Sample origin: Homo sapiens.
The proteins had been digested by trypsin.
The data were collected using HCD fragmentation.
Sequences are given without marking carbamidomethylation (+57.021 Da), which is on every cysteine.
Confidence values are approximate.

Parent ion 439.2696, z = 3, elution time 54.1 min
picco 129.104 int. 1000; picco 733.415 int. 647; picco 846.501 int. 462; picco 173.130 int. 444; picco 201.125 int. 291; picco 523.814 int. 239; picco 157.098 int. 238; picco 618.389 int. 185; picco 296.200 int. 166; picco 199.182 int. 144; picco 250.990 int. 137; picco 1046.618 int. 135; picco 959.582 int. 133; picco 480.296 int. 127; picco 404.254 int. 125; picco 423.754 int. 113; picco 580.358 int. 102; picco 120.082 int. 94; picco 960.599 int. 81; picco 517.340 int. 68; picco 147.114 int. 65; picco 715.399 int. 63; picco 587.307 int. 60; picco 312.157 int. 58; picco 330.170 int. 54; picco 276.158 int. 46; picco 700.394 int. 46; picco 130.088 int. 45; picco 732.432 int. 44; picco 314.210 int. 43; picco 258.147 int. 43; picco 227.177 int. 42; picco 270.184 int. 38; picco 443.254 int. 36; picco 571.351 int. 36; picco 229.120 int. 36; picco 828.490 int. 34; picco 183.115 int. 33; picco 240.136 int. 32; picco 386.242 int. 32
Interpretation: GVLSLIDTLKQ[Deamidated]K 99%
Modifications: deamidation on Q11 | Calculated mass: 1314.7759 Da | Mass error: +8.4 ppm | Matched intensity: 91% | Bond coverage: 10 of 11 | Residues whose order the peaks leave open: G1-V2
Identified fragments: 129.10 = a2, 130.09 = y1-17, 147.11 = y1, 157.10 = b2, 173.13 = internal LS-28, 183.12 = internal LS-18, 199.18 = internal LI-28, 201.13 = internal LS, 227.18 = internal LI, 229.12 = internal ID, 258.15 = y2-18, 270.18 = b3, 276.16 = y2, 296.20 = internal LSL-18, 312.16 = internal IDT-18, 314.21 = internal LSL, 330.17 = internal IDT, 386.24 = y3-18, 404.25 = y3, 423.75 = y7(2+), 443.25 = internal LIDT, 480.30 = y8(2+), 517.34 = y4, 523.81 = y9(2+), 571.35 = y10-18(2+), 580.36 = y10(2+), 618.39 = y5, 715.40 = y6-18, 733.42 = y6, 828.49 = y7-18, 846.50 = y7, 959.58 = y8, 1046.62 = y9